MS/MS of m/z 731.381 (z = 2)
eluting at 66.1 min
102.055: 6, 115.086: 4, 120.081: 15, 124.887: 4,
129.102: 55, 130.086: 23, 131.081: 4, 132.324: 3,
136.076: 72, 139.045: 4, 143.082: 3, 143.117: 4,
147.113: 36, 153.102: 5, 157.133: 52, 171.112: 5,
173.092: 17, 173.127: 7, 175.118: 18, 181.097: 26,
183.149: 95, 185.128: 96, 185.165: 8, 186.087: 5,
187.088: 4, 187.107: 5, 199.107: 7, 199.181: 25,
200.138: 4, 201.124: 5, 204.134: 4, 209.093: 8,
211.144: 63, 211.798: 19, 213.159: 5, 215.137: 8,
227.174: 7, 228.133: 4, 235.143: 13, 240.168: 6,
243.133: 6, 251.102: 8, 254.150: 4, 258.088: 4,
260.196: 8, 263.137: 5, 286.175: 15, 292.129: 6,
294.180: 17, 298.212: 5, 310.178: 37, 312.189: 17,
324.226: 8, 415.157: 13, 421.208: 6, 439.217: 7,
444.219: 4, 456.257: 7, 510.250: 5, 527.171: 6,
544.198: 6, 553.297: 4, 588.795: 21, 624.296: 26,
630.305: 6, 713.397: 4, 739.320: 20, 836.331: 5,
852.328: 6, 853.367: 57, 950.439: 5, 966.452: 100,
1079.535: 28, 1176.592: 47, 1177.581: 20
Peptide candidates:
1. LATPIINDNAEYK	0.99
Mods: none | Monoisotopic mass: 1460.7511 Da | Bonds covered: 11 of 12 | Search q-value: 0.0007 | Observed mass: 1460.747 Da
Fragment annotation: 966.452 = y8 | 185.128 = b2 | 183.149 = PI-CO internal | 136.076 = imm Y | 211.144 = PI internal | 853.367 = y7 | 129.102 = y1-H2O | 157.133 = a2 | 1176.592 = y10 | 310.178 = y2 | 147.113 = y1 | 1079.535 = y9 | 624.296 = y5 | 181.097 = TP-H2O internal | 199.181 = II-CO internal | 130.086 = y1-NH3 | 588.795 = y10++ | 739.320 = y6 | 1177.581 = y10 isotope | 294.180 = TPI-H2O internal | 173.092 = AT internal | 312.189 = TPI internal | 286.175 = b3 | 415.157 = NDNA internal | 324.226 = PII internal | 227.174 = II internal | 439.217 = y3 | 199.107 = TP internal | 421.208 = y3-H2O | 102.055 = imm E | 171.112 = TP-CO internal | 836.331 = y7-NH3 | 186.087 = NA internal | 510.250 = y4 | 200.138 = IN-CO internal | 228.133 = IN internal | 553.297 = PIIND internal

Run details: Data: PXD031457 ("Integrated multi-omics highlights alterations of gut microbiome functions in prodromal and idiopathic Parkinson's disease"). Proteins were digested with trypsin. MS used: Q Exactive HF.